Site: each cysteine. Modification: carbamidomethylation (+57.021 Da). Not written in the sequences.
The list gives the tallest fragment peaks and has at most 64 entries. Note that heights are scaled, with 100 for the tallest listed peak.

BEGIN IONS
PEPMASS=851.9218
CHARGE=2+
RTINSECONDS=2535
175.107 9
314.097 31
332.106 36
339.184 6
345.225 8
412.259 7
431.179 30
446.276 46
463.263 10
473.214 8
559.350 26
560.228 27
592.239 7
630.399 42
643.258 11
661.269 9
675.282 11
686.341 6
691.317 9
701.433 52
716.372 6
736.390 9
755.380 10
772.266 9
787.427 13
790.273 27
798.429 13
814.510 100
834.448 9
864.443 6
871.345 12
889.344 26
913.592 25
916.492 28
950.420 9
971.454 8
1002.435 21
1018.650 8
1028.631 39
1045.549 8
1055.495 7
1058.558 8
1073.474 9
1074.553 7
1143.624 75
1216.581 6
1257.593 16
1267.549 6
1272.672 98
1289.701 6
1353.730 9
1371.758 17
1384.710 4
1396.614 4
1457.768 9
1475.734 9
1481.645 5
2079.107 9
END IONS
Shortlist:
  DSEVEDDVIAAITLGR [0.99]
Mods: none; Calculated monoisotopic mass: 1701.8421 Da; Mass error: -7.7 ppm; Share of listed intensity explained: 72%; Bond coverage: 11 of 15; From protein: Thiamine-phosphate synthase (thiE, A0A377WB85); Residues: 45-60; Protein's organism: Klebsiella pneumoniae
Peak annotations:
345.23 → y(3)+
446.28 → y(4)+
559.35 → y(5)+
630.40 → y(6)+
701.43 → y(7)+
814.51 → y(8)+
913.59 → y(9)+
1028.63 → y(10)+
1143.62 → y(11)+
1272.67 → y(12)+
1371.76 → y(13)+
332.11 → b(3)+
431.18 → b(4)+
560.23 → b(5)+
790.27 → b(7)+
889.34 → b(8)+
1002.44 → b(9)+
1073.47 → b(10)+
1257.59 → b(12)+
1353.73 → y(13)-H2O+
314.10 → b(3)-H2O+
772.27 → b(7)-H2O+
871.35 → b(8)-H2O+

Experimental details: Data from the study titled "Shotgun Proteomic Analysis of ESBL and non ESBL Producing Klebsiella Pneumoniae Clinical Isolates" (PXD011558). Material from Klebsiella pneumoniae subsp. pneumoniae KP5-1 was analysed. Protein digestion was performed with trypsin. The instrument was TripleTOF 5600.